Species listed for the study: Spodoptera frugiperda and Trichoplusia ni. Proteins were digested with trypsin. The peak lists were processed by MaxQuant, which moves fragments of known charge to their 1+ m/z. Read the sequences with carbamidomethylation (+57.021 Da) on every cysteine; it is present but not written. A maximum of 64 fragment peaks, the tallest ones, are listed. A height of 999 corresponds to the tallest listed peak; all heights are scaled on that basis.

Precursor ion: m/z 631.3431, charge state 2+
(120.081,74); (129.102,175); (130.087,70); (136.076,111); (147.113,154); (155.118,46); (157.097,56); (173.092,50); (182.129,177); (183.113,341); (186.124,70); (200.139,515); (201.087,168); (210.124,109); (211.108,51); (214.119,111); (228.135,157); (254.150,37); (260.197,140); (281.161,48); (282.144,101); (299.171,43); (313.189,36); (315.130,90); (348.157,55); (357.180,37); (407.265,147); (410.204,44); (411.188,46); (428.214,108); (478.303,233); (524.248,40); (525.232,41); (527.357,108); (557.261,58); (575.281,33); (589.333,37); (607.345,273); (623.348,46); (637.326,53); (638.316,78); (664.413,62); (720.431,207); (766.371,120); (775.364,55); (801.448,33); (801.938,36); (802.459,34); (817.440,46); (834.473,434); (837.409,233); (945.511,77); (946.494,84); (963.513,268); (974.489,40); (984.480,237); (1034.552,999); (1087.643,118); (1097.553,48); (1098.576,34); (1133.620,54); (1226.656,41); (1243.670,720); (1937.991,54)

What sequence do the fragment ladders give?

The precursor's neutral mass is 1260.672 Da, given m/z 631.3431 and charge 2+.

y ladder, starting at 19.018 for water plus a proton, read from the C-terminus:
y1 147.113: +128.095 = K
y2 260.197: +113.084 = L/I
y3 407.265: +147.068 = F
y4 478.303: +71.038 = A
y5 607.345: +129.042 = E
y6 720.431: +113.086 = L/I
y7 834.473: +114.042 = N
y8 963.513: +129.040 = E
y9 1034.552: +71.039 = A
y10 1133.620: +99.068 = V
The last y ion falls 128.06 short of MH+, which corresponds to Q

b ladder, read from the N-terminal end, beginning with a proton (1.007):
b2 228.135: +227.128 = perhaps A + R, or L/I + N, or Q + V (order unknown)
b3 299.171: +71.036 = A
b4 428.214: +129.043 = E

Peptide match QVAENIEAFLK; calc. mass 1260.671 Da. The ladders do not distinguish L from I.

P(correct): 0.99
Peak annotations: 120.081 is imm F, 129.102 is y_1-H2O, 130.087 is y_1-NH3, 147.113 is y_1, 173.092 is int(AE-CO), 200.139 is a_2, 201.087 is int(AE), 210.124 is b_2-H2O, 211.108 is b_2-NH3, 228.135 is b_2, 260.197 is y_2, 281.161 is b_3-H2O, 282.144 is b_3-NH3, 299.171 is b_3, 315.130 is int(AEN), 348.157 is int(EAF), 407.265 is y_3, 410.204 is b_4-H2O, 411.188 is b_4-NH3, 428.214 is b_4, 478.303 is y_4, 524.248 is b_5-H2O, 525.232 is b_5-NH3, 589.333 is y_5-H2O, 607.345 is y_5, 637.326 is b_6-H2O, 638.316 is b_6-NH3, 720.431 is y_6, 766.371 is b_7-H2O, 817.440 is y_7-NH3, 834.473 is y_7, 837.409 is b_8-H2O, 945.511 is y_8-H2O, 946.494 is y_8-NH3, 963.513 is y_8, 984.480 is b_9-H2O, 1034.552 is y_9, 1097.553 is b_10-H2O, 1133.620 is y_10